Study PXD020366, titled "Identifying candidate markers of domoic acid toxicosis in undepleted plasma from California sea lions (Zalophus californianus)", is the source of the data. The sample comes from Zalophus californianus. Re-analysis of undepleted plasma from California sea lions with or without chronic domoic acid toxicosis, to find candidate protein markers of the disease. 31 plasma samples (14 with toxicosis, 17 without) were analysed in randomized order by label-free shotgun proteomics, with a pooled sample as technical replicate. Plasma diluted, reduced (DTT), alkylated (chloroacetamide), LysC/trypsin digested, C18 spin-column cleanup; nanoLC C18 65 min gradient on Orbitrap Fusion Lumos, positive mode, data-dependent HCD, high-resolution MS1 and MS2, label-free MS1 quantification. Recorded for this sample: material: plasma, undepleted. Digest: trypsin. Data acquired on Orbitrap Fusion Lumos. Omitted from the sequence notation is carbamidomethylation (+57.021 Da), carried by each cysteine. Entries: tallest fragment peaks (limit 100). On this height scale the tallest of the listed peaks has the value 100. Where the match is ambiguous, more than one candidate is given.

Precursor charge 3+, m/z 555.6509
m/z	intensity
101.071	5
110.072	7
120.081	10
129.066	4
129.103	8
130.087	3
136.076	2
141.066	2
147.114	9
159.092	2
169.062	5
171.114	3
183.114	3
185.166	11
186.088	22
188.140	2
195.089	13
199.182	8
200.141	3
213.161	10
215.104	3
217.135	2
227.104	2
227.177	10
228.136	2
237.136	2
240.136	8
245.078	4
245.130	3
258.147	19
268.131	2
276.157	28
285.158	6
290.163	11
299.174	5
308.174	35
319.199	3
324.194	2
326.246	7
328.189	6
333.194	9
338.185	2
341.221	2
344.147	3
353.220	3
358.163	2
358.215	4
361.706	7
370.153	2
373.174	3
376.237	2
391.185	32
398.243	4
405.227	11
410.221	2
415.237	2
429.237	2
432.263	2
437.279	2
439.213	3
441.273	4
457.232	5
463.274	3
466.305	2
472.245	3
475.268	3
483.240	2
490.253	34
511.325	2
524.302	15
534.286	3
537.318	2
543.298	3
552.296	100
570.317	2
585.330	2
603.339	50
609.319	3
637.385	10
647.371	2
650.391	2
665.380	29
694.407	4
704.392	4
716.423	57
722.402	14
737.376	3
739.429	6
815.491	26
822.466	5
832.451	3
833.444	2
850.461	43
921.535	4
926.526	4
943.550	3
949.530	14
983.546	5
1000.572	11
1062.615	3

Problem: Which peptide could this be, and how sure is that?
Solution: HGLPFLGQVILVDEK
Confidence: confident, 99%

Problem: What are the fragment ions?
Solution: 552.296 is b5 | 716.423 is y6 | 603.339 is y5 | 850.461 is b8 | 308.174 is b3 | 490.253 is y4 | 391.185 is y3 | 665.380 is b6 | 276.157 is y2 | 815.491 is y7 | 186.088 is GQ internal | 258.147 is y2-H2O | 524.302 is a5 | 722.402 is b7 | 949.530 is b9 | 195.089 is b2 | 1000.572 is y9 | 290.163 is b3-H2O | 185.166 is VI-CO internal | 405.227 is b4 | 227.177 is IL internal | 213.161 is VI internal | 120.081 is immonium F | 637.385 is a6 | 333.194 is b6(2+) | 147.114 is y1 | 129.103 is y1-H2O | 199.182 is IL-CO internal | 110.072 is immonium H | 326.246 is VIL internal | 361.706 is b7(2+) | 285.158 is GQV internal | 328.189 is LVD internal | 101.071 is immonium Q | 299.174 is LGQ internal | 457.232 is LVDE internal | 983.546 is y9-NH3 | 822.466 is a8 | 704.392 is b7-H2O | 694.407 is a7 | 926.526 is y8-NH3 | 441.273 is ILVD internal | 921.535 is a9 | 358.215 is LPF internal | 245.078 is DE internal | 398.243 is LGQV internal | 373.174 is y3-H2O | 344.147 is VDE internal | 943.550 is y8 | 543.298 is PFLGQ internal | 245.130 is PF internal | 171.114 is GL internal | 463.274 is y8-H2O(2+) | 832.451 is b8-H2O | 130.087 is y1-NH3 | 534.286 is b5-H2O | 475.268 is b9(2+) | 215.104 is VD internal | 200.141 is QV-CO internal | 1062.615 is b10 | 472.245 is y4-H2O | 217.135 is PF-CO internal | 415.237 is GLPF internal | 647.371 is b6-H2O | 585.330 is y5-H2O | 228.136 is QV internal | 341.221 is QVI internal

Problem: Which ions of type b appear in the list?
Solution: b2, b3, b4, b5, b6, b7, b8, b9 and b10.